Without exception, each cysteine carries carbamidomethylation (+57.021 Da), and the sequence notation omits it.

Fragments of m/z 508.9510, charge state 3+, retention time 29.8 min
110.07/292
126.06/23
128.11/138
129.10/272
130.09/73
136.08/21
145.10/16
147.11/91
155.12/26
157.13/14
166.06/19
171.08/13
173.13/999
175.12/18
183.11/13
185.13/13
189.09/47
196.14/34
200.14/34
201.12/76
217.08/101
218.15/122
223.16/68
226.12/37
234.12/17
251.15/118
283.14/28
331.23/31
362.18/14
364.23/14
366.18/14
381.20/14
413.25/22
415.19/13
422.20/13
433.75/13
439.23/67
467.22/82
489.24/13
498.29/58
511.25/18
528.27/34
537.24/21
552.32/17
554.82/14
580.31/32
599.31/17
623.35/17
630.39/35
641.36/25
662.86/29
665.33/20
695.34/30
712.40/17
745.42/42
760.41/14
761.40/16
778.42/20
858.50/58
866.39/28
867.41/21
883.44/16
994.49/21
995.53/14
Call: SISELHLDGNKIAK
Confidence in the match: confident
Precursor mass error: +0.3 ppm
Bonds covered: 9 of 13
Protein match: Decorin (Dcn, Q01129)
Protein positions: 217-230
Precursor neutral mass: 1523.831 Da
Residues the ladder does not order: S1-I2, S3-E4, G9-K11
Ion assignments:
110.07,imm. H
129.10,y1-H2O
130.09,y1-NH3
147.11,y1
157.13,internal-IA-CO
173.13,a2
183.11,b2-H2O
185.13,internal-IA
189.09,internal-SE-CO
200.14,y2-H2O
201.12,b2
217.08,internal-SE
218.15,y2
223.16,internal-LH-CO
251.15,internal-LH
331.23,y3
364.23,internal-LHL
366.18,internal-HLD
413.25,internal-GNKI
415.19,internal-DGNK
439.23,b8-H2O²⁺
467.22,internal-SELH
498.29,y9²⁺
554.82,y10²⁺
630.39,y6
662.86,y12²⁺
745.42,y7
858.50,y8

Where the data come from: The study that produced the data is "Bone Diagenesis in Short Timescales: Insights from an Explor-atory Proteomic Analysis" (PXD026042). In terms of species, the sample is from Rattus rattus. Exploratory bottom-up proteomics of rat limb bones to see how post-mortem conditions affect bone protein decay over short forensic timescales. Whole carcasses and excised fleshed limbs were exposed on a plastic surface, and defleshed bones were buried in soil. Samples were retrieved at intervals over 28 weeks, with 0-week controls. Cleaved with trypsin. The experiment used Q Exactive HF as its mass spectrometer.